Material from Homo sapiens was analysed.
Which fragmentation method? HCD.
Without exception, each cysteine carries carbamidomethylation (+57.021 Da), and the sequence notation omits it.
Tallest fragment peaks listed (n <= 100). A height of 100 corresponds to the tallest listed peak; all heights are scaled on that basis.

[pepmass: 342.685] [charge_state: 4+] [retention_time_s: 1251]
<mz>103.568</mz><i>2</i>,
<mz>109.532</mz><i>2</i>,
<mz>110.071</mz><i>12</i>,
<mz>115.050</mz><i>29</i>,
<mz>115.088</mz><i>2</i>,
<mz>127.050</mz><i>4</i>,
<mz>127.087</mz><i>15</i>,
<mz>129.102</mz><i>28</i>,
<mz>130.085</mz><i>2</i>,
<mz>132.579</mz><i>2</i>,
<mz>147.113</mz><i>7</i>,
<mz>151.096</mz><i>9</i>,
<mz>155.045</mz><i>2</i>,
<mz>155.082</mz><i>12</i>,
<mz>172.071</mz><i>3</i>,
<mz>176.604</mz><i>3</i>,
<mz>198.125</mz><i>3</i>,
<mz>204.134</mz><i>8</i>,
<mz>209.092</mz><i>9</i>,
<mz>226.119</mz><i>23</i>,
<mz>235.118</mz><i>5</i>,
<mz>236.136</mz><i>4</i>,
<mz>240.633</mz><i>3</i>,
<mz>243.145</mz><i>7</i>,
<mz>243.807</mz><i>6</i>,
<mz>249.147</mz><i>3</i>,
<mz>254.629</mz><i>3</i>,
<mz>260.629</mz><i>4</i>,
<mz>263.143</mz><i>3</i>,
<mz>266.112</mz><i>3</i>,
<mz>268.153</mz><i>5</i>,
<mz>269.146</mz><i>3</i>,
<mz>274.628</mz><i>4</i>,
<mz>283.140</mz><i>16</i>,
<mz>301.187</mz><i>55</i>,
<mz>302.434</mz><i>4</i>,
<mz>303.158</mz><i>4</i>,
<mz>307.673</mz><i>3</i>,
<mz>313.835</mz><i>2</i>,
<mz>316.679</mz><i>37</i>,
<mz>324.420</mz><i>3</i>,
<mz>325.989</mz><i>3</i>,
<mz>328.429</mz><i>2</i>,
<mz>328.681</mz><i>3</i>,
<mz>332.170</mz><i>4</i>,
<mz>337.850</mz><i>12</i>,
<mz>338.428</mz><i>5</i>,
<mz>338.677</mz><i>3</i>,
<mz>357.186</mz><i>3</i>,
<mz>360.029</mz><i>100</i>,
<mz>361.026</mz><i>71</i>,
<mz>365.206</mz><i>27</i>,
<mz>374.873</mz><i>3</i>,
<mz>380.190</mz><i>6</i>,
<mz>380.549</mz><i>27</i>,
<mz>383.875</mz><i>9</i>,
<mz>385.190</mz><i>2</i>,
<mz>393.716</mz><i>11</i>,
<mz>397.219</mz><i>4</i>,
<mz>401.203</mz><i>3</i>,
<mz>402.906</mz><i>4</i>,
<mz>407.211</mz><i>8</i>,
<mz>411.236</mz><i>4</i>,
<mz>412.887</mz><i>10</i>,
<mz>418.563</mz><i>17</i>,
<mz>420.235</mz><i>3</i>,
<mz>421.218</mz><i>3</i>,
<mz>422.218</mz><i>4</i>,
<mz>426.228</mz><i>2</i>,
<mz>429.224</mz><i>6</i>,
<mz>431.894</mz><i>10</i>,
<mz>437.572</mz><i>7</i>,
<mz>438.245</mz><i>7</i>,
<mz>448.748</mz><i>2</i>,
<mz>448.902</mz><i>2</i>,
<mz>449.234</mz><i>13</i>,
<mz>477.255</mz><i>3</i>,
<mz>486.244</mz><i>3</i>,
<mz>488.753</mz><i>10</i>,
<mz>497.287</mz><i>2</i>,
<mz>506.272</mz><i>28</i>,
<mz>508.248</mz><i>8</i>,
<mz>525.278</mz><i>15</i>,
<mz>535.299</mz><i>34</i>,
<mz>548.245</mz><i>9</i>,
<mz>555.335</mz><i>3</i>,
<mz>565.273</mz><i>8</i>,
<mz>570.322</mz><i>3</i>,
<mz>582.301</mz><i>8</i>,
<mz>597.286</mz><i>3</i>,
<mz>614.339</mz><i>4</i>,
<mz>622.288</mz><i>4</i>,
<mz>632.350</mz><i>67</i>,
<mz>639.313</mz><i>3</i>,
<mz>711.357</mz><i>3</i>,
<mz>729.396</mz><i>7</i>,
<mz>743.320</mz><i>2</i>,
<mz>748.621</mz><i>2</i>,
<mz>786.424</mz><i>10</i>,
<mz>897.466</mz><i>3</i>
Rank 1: GGNKPQGPPPHPGK
Estimated confidence: near certain
Competing matches: none found
PTMs: none; Chemical formula: C60H94N20O17; Monoisotopic mass: 1366.7106 Da; Explained intensity: 62%; Precursor neutral mass: 1366.711 Da
What each peak is:
Imm-H 110.071
b(2) 115.050
int. GP-CO 127.087
y(1)-H2O 129.102
y(1)-NH3 130.085
y(1) 147.113
y(3) 2+ 151.096
int. GP 155.082
int. GN 172.071
int. PQ-CO 198.125
y(2) 204.134
int. PQ 226.119
int. PH 235.118
int. NK 243.145
y(7) 3+ 243.807
y(5) 2+ 268.153
b(6)-NH3 2+ 283.140
y(3) 301.187
y(6) 2+ 316.679
y(13) 4+ 328.429
y(13) 4+ iso1 328.681
int. PPH 332.170
y(10) 3+ 337.850
p-NH3 4+ 338.428
p-NH3 4+ iso1 338.677
b(4) 357.186
y(7) 2+ 365.206
int. PQGP 380.190
y(11) 3+ 380.549
y(8) 2+ 393.716
int. GNKP 397.219
int. KPQG 411.236
y(12) 3+ 418.563
y(4)-H2O 420.235
y(4)-NH3 421.218
int. PPPH 429.224
y(13) 3+ 437.572
y(4) 438.245
y(9)-NH3 2+ 449.234
int. PPHPG 486.244
y(10) 2+ 506.272
y(5) 535.299
b(6)-NH3 565.273
y(11) 2+ 570.322
b(6) 582.301
b(7)-NH3 622.288
y(6) 632.350
y(8) 786.424